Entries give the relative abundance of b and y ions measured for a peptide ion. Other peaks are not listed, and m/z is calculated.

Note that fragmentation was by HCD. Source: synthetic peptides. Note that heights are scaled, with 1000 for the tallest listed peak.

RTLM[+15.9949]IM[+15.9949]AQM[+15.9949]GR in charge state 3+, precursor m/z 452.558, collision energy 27
[175.1190, 49] <y1>; [186.1237, 8] <b3++>
[232.1404, 97] <y2>; [254.1208, 34] <y4++>
[258.1561, 18] <b2>; [259.6414, 507] <b4++>
[289.6394, 49] <y5++>; [316.1834, 146] <b5++>
[363.1571, 121] <y6++>; [371.2401, 383] <b3>
[379.1758, 226] <y3>; [389.7011, 273] <b6++>
[419.6991, 63] <y7++>; [425.2197, 100] <b7++>
[493.2168, 14] <y8++>; [507.2344, 345] <y4>
[518.2755, 980] <b4>; [562.7667, 9] <b9++>
[578.2715, 1000] <y5>; [631.3596, 804] <b5>
[725.3069, 256] <y6>; [778.3950, 101] <b6>
[838.3910, 61] <y7>; [849.4321, 40] <b7>
[977.4907, 10] <b8>

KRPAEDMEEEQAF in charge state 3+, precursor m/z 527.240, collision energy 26
[166.0863, 897] <y1>; [237.1234, 247] <y2>
[285.2033, 27] <b2>; [349.1850, 11] <b6++>
[365.1819, 9] <y3>; [414.7053, 30] <b7++>
[479.2266, 75] <b8++>; [543.7479, 206] <b9++>
[582.3358, 15] <b5>; [608.2692, 385] <b10++>
[672.2985, 899] <b11++>; [697.3628, 24] <b6>
[707.8170, 1000] <b12++>; [828.4033, 10] <b7>
[957.4459, 23] <b8>; [1086.4884, 18] <b9>
[1215.5310, 17] <b10>

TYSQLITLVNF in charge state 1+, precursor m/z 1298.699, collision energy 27
[265.1183, 132] <b2>; [280.1292, 144] <y2>
[352.1503, 29] <b3>; [480.2089, 307] <b4>
[593.2930, 1000] <b5>; [706.3770, 700] <b6>
[807.4247, 626] <b7>; [920.5088, 511] <b8>
[1019.5771, 388] <b9>; [1133.6201, 91] <b10>

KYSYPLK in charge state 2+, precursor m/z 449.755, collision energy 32
[147.1128, 449] <y1>; [260.1969, 121] <y2>
[292.1656, 53] <b2>; [320.1605, 12] <b5++>
[357.2496, 1000] <y3>; [379.1976, 18] <b3>
[520.3130, 162] <y4>; [542.2609, 344] <b4>
[607.3450, 389] <y5>; [639.3137, 43] <b5>
[752.3978, 105] <b6>; [770.4083, 740] <y6>

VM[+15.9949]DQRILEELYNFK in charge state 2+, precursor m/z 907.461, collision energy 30
[147.1128, 458] <y1>; [247.1111, 76] <b2>
[294.1812, 894] <y2>; [408.2242, 767] <y3>
[501.2579, 157] <b8++>; [565.7792, 808] <b9++>
[571.2875, 464] <y4>; [622.3212, 163] <b10++>
[646.2977, 100] <b5>; [684.3715, 243] <y5>
[726.8959, 1000] <y11++>; [760.8743, 89] <b12++>
[784.4094, 103] <y12++>; [813.4141, 238] <y6>
[834.4085, 82] <b13++>; [857.9271, 75] <y13++>
[872.4658, 232] <b7>; [942.4567, 80] <y7>
[1001.5084, 187] <b8>; [1055.5408, 134] <y8>
[1130.5510, 390] <b9>; [1243.6351, 348] <b10>
[1406.6985, 350] <b11>; [1520.7413, 211] <b12>

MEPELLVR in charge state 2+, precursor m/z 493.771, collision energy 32
[175.1190, 107] <y1>; [261.0904, 186] <b2>
[274.1874, 40] <y2>; [363.7291, 713] <y6++>
[387.2714, 102] <y3>; [500.3555, 360] <y4>
[629.3981, 258] <y5>; [726.4509, 1000] <y6>
[855.4935, 46] <y7>

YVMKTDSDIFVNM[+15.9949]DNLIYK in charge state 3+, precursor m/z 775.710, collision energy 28
[147.1128, 285] <y1>; [263.1390, 156] <b2>
[310.1761, 594] <y2>; [423.2602, 170] <y3>
[470.7077, 118] <b8++>; [513.7499, 243] <y8++>
[527.2497, 101] <b9++>; [536.3442, 60] <y4>
[563.2841, 80] <y9++>; [600.7839, 54] <b10++>
[636.8183, 133] <y10++>; [650.3872, 58] <y5>
[738.3491, 97] <b6>; [765.4141, 305] <y6>
[912.4495, 299] <y7>; [940.4081, 799] <b8>
[951.9343, 63] <b16++>; [1026.4924, 967] <y8>
[1053.4921, 1000] <b9>; [1125.5609, 378] <y9>
[1200.5605, 456] <b10>; [1272.6293, 118] <y10>
[1299.6289, 101] <b11>

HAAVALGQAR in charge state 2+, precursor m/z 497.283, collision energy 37
[175.1190, 154] <y1>; [209.1033, 901] <b2>
[246.1561, 25] <y2>; [280.1404, 194] <b3>
[374.2146, 16] <y3>; [379.2088, 67] <b4>
[431.2361, 109] <y4>; [450.2459, 45] <b5>
[544.3202, 116] <y5>; [563.3300, 13] <b6>
[615.3573, 340] <y6>; [714.4257, 323] <y7>
[785.4628, 1000] <y8>; [856.4999, 753] <y9>

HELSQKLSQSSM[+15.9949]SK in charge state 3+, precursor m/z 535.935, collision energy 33
[147.1128, 85] <y1>; [234.1448, 144] <y2>
[267.1088, 786] <b2>; [342.1551, 14] <y6++>
[380.1928, 227] <b3>; [381.1802, 68] <y3>
[385.6711, 28] <y7++>; [418.7349, 495] <b7++>
[442.2131, 12] <y8++>; [462.2509, 139] <b8++>
[467.2249, 226] <b4>; [468.2122, 139] <y4>
[506.2606, 109] <y9++>; [526.2802, 38] <b9++>
[555.2443, 390] <y5>; [569.7962, 14] <b10++>
[570.2899, 35] <y10++>; [595.2834, 444] <b5>
[613.3122, 81] <b11++>; [613.8059, 183] <y11++>
[670.3480, 410] <y12++>; [683.3029, 206] <y6>
[686.8299, 16] <b12++>; [723.3784, 279] <b6>
[730.3459, 12] <b13++>; [734.8692, 302] <y13++>
[770.3349, 1000] <y7>; [836.4625, 14] <b7>
[883.4189, 391] <y8>; [1011.5139, 84] <y9>
[1226.6045, 12] <y11>

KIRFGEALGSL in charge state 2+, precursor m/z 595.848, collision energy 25
[132.1019, 224] <y1>; [219.1339, 373] <y2>
[242.1863, 19] <b2>; [276.1554, 179] <y3>
[389.2395, 89] <y4>; [398.2874, 70] <b3>
[401.7321, 78] <b7++>; [458.2742, 601] <b8++>
[460.2766, 47] <y5>; [486.7849, 364] <b9++>
[530.3009, 1000] <b10++>; [545.3558, 19] <b4>
[602.3773, 19] <b5>; [646.3406, 10] <y7>
[731.4199, 119] <b6>; [793.4091, 27] <y8>
[802.4570, 228] <b7>; [915.5411, 363] <b8>
[949.5101, 95] <y9>; [972.5625, 253] <b9>
[1059.5946, 66] <b10>; [1062.5942, 66] <y10>

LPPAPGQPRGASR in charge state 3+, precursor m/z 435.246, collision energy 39
[175.1190, 119] <y1>; [211.1441, 61] <b2>
[262.1510, 4] <y2>; [322.1854, 29] <y6++>
[333.1881, 5] <y3>; [386.2146, 12] <y7++>
[390.2096, 39] <y4>; [414.7254, 37] <y8++>
[463.2518, 664] <y9++>; [498.7703, 209] <y10++>
[547.2967, 1000] <y11++>; [595.8231, 29] <y12++>
[643.3634, 15] <y6>; [828.4435, 9] <y8>
[925.4962, 29] <y9>; [996.5333, 7] <y10>